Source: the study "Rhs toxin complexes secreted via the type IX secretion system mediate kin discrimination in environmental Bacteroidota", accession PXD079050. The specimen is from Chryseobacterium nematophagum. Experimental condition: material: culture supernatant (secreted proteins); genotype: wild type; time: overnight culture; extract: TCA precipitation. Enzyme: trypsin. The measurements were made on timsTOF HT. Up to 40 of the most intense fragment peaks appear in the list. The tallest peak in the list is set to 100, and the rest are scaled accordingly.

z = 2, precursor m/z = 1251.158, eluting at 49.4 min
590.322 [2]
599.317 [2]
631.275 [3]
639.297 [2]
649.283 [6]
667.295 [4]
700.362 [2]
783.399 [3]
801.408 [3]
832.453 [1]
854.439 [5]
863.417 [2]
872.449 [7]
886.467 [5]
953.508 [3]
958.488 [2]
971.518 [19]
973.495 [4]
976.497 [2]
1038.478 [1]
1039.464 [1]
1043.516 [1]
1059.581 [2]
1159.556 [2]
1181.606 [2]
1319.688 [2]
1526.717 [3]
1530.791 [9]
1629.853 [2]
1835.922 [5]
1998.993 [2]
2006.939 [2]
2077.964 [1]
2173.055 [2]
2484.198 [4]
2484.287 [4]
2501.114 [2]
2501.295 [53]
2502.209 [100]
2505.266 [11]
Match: AVAAQSATTAVPNPYGGLEILSNTR - strong, 90%
Modifications: none
Calculated monoisotopic mass: 2500.2922 Da
Intensity explained: 39%
Cleavages seen: 9 of 24
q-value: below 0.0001
Precursor neutral mass: 2500.301 Da
Explained peaks: 2501.295 (precursor); 971.518 (b(11)); 1530.791 (y(14)); 872.449 (b(10)); 854.439 (b(10)-H2O); 953.508 (b(11)-H2O); 783.399 (b(9)-H2O); 801.408 (b(9)); 1629.853 (y(15)); 590.322 (y(5)); 599.317 (b(7)); 1059.581 (y(10)); 700.362 (b(8)); 1319.688 (y(12)); 832.453 (y(7))
Probable co-eluting peptide: ESISSYPVLGFYDASPENTQVAK [z=2] - 667.295 (b(6)); 863.417 (b(8)); 886.467 (y(8)); 973.495 (y(9)); 976.497 (b(9)); 1159.556 (y(11)); 1526.717 (y(14)); 1835.922 (y(17)); 1998.993 (y(18)); 2173.055 (y(20))